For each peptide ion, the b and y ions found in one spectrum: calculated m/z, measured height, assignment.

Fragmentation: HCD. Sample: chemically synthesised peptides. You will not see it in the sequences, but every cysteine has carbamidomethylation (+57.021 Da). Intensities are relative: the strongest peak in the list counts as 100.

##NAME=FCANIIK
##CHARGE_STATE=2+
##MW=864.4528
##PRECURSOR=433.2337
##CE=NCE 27
147.113, 26% = y1
260.197, 18% = y2
308.106, 22% = b2
359.699, 11% = y6^2
373.281, 5% = y3
379.143, 3% = b3
487.324, 11% = y4
493.186, 8% = b4
558.361, 100% = y5
606.270, 10% = b5
718.392, 88% = y6

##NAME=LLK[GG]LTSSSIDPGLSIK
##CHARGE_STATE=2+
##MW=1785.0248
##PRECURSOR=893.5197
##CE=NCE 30
147.113, 3% = y1
227.175, 3% = b2
260.197, 2% = y2
347.229, 11% = y3
469.313, 49% = b3
582.397, 17% = b4
614.387, 100% = y6
683.445, 7% = b5
729.414, 12% = y7
780.436, 22% = y14^2
836.978, 6% = y15^2
842.498, 4% = y8
857.509, 3% = b7
929.530, 12% = y9
944.541, 3% = b8
1016.562, 12% = y10
1103.594, 29% = y11
1172.652, 12% = b10
1204.642, 45% = y12
1317.726, 32% = y13

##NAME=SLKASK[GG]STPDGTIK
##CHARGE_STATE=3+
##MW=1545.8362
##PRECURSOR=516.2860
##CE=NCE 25
147.113, 4% = y1
201.123, 12% = b2
260.197, 1% = y2
315.676, 21% = y6^2
329.218, 2% = b3
365.216, 8% = b6^2
366.200, 4% = y7^2
400.255, 4% = b4
408.732, 5% = b7^2
418.266, 5% = y4
459.256, 16% = b8^2
487.287, 7% = b5
530.785, 3% = y9^2
533.293, 3% = y5
565.296, 1% = b10^2
574.301, 2% = y10^2
609.820, 4% = y11^2
630.346, 100% = y6
644.331, 1% = b12^2
673.867, 32% = y12^2
729.425, 5% = b6
730.409, 3% = y13^2
731.393, 13% = y7
816.457, 3% = b7
818.425, 17% = y8
917.505, 6% = b8

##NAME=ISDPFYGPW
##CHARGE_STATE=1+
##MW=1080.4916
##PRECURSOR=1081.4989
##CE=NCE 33
201.123, 1% = b2
205.097, 6% = y1
302.150, 100% = y2
316.150, 10% = b3
359.171, 31% = y3
413.203, 7% = b4
522.235, 9% = y4
560.271, 11% = b5
669.303, 2% = y5
723.335, 7% = b6
766.356, 13% = y6
780.356, 6% = b7

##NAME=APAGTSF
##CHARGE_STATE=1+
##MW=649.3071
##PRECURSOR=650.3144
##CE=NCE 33
166.086, 10% = y1
169.097, 100% = b2
240.134, 41% = b3
253.118, 44% = y2
297.156, 60% = b4
398.203, 52% = b5
411.187, 13% = y4
485.235, 22% = b6
579.277, 87% = y6

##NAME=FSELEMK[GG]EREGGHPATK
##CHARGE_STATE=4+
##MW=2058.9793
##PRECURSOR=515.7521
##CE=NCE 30
147.113, 11% = y1
208.629, 15% = y4^2
235.108, 29% = b2
248.160, 12% = y2
319.198, 3% = y3
364.150, 7% = b3
416.250, 37% = y4
441.897, 3% = y11^3
476.752, 11% = y9^2
485.577, 21% = y12^3
528.591, 13% = y13^3
541.273, 24% = y10^2
566.286, 34% = y14^3
609.300, 6% = y15^3
638.311, 22% = y16^3
638.632, 21% = b16^3
662.342, 48% = y11^2
667.352, 4% = y7
697.324, 5% = b10^2
725.835, 4% = b11^2
727.862, 95% = y12^2
792.383, 100% = y13^2
822.875, 4% = b13^2
848.925, 63% = y14^2

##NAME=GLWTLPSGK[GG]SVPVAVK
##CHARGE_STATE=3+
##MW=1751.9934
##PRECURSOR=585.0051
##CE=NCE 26
147.113, 3% = y1
171.113, 12% = b2
257.173, 3% = y5^2
317.218, 2% = y3
357.192, 5% = b3
458.240, 4% = b4
499.803, 4% = y9^2
513.340, 26% = y5
527.788, 1% = b9^2
543.319, 4% = y10^2
571.324, 3% = b5
591.846, 100% = y11^2
612.408, 2% = y6
648.388, 31% = y12^2
698.912, 34% = y13^2
718.898, 2% = b13^2
791.951, 62% = y14^2
998.599, 2% = y9
1085.631, 1% = y10
1182.684, 10% = y11

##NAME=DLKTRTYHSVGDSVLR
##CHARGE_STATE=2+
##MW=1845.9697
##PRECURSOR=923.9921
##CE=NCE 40
175.119, 100% = y1
288.203, 8% = y2
474.303, 82% = y4
508.270, 9% = b8^2
551.786, 10% = b9^2
629.831, 13% = b11^2
646.352, 12% = y6
730.860, 8% = b13^2
745.420, 10% = y7
832.452, 27% = y8
866.479, 27% = y15^2
969.511, 19% = y9
1132.575, 18% = y10
1233.622, 14% = y11
1373.681, 22% = b12

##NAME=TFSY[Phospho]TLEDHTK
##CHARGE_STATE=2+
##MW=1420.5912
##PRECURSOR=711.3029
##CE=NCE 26
147.113, 7% = y1
248.160, 9% = y2
249.123, 42% = b2
336.155, 8% = b3
385.219, 15% = y3
500.246, 19% = y4
543.729, 5% = y8^2
579.185, 5% = b4
587.245, 87% = y9^2
629.289, 20% = y5
638.250, 1% = b10^2
660.779, 33% = y10^2
680.233, 2% = b5
742.373, 17% = y6
793.317, 1% = b6
843.421, 30% = y7
922.359, 1% = b7
1037.386, 2% = b8
1086.450, 20% = y8
1173.482, 100% = y9
1275.493, 3% = b10

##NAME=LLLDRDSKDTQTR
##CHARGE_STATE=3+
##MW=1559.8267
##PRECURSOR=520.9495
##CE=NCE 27
175.119, 1% = y1
227.175, 13% = b2
374.701, 2% = y6^2
404.225, 2% = y3
418.217, 46% = y7^2
455.286, 1% = b4
471.274, 2% = b8^2
505.273, 8% = y4
528.788, 5% = b9^2
553.781, 9% = y9^2
611.295, 11% = y10^2
620.300, 17% = y5
667.837, 100% = y11^2
724.379, 31% = y12^2
726.414, 27% = b6
813.446, 4% = b7